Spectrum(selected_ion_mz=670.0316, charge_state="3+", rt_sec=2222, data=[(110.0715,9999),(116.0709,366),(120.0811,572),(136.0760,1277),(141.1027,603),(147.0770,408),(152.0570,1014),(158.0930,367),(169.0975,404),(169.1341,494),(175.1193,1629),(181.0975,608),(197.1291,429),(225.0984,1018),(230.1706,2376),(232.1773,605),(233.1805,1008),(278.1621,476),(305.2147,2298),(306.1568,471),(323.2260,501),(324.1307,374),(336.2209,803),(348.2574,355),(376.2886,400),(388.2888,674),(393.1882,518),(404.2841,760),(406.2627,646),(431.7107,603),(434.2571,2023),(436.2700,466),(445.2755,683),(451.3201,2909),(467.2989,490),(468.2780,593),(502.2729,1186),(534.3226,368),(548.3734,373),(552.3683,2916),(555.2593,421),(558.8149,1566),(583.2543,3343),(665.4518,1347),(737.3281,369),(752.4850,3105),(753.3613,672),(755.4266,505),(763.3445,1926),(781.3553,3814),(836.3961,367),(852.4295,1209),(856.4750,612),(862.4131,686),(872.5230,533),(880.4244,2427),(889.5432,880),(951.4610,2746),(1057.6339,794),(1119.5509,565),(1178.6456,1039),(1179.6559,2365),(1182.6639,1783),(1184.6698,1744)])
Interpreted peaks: y1 at 451.3201 | y2 at 552.3683 | y3 at 665.4518 | y4 at 752.4850 | y5 at 889.5432 | y5++ at 445.2755 | y7 at 1057.6339 | b1 at 434.2571 | b2 at 583.2543 | b4 at 781.3553 | b5 at 880.4244 | b6 at 951.4610 | b8 at 1119.5509 | y5-NH3 at 872.5230 | y5-H2O++ at 436.2700 | b4-H2O at 763.3445 | b5-H2O at 862.4131 | a1 at 406.2627 | a2 at 555.2593 | a4 at 753.3613 | a5 at 852.4295 | int. AP-CO at 141.1027 | int. AP at 169.0975 | int. HS at 225.0984 | int. PAH at 306.1568 | int. PAHS at 393.1882 | Imm-H at 110.0715 | tag ion at 305.2147
Top hit: [TMTpro]-EC[Methylthio]PTVAPAHSLTK[TMTpro]
Confidence in the match: 0.99
Modified residues: a TMTpro tag on the N-terminus, methylthio (MMTS) blocking on C2 and a TMTpro tag on K13; Formula: C75[13C]14H148N18[15N]4O25S2; Calculated monoisotopic mass: 2007.0778 Da; Intensity explained: 63%; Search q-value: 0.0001; Protein match: LIM and calponin homology domains-containing protein 1 (LIMCH1, Q9UPQ0); Location: 576-588; Precursor neutral mass: 2007.073 Da; Order not fixed by the main ion series: P3-T4, P7-A8

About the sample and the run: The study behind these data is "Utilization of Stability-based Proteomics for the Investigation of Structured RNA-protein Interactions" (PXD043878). Species of origin: Homo sapiens. Experimental condition: strain: LNCaP; material: nuclear lysate. Peptides were generated by digestion with trypsin. The instrument was Orbitrap Exploris 480, and the fragmentation method was HCD.